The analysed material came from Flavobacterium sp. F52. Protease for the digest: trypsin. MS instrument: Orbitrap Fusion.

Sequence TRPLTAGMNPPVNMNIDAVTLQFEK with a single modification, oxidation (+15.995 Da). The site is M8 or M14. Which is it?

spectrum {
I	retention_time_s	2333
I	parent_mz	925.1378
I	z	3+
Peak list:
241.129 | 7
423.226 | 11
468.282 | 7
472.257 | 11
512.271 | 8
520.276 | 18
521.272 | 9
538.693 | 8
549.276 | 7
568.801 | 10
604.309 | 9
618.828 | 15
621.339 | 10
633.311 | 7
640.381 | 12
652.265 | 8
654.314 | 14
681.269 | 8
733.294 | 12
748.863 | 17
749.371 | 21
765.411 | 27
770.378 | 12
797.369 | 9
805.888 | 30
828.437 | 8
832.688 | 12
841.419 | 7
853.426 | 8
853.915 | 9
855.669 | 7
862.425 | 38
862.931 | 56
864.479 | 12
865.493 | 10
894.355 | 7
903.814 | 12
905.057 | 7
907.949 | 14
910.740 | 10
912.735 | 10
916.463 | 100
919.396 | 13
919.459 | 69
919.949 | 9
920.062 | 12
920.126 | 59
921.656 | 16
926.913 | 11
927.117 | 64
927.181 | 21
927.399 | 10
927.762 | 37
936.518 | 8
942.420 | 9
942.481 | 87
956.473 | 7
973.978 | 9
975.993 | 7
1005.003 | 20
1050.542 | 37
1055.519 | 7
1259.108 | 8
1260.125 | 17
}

site: M14 | peptide: TRPLTAGMNPPVNM(+15.99)NIDAVTLQFEK. ion(s): b10++ at 520.276, y16++ at 916.463 and b9 at 942.481 | fits: M14 | does not fit: M8.

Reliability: very strong, 99%
Annotation: [(916.463, "y16++"), (942.481, "b9"), (919.459, "precursor-NH3+++"), (862.931, "b16++ M+1"), (862.425, "b16++"), (1050.542, "y9"), (805.888, "b15++"), (765.411, "y6"), (749.371, "b14++ M+1"), (1005.003, "b19++"), (520.276, "b10++"), (748.863, "b14++"), (907.949, "y16-NH3++"), (864.479, "y7"), (640.381, "b6"), (423.226, "y3"), (568.801, "b11++"), (797.369, "b15-NH3++"), (853.915, "b16-NH3++"), (919.949, "b17++"), (828.437, "b8"), (853.426, "b16-H2O++"), (241.129, "b2-NH3"), (1055.519, "b20++")]